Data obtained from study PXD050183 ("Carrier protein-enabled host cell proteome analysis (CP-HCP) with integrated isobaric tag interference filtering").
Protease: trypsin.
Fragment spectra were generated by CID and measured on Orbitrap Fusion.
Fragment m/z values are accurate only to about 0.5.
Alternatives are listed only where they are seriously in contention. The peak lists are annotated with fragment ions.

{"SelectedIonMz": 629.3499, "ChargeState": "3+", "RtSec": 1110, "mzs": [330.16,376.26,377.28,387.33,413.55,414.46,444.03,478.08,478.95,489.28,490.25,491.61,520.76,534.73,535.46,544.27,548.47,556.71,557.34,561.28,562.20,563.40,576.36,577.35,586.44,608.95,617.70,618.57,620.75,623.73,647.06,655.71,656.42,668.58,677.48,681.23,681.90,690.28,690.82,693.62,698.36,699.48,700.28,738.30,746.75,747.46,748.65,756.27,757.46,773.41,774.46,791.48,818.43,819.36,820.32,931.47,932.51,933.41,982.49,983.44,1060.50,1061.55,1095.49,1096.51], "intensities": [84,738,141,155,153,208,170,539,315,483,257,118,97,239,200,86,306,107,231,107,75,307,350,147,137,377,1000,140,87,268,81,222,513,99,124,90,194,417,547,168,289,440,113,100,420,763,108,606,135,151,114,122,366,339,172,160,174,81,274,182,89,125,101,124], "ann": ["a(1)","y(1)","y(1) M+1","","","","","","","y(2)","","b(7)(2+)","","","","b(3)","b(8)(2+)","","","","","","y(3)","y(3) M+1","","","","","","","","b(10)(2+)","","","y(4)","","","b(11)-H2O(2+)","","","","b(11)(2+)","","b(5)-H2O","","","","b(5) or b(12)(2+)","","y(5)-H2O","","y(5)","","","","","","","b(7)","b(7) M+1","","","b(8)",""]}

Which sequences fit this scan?
  (+229.16)-QGEPDPELNTSLK(+229.16) - 99%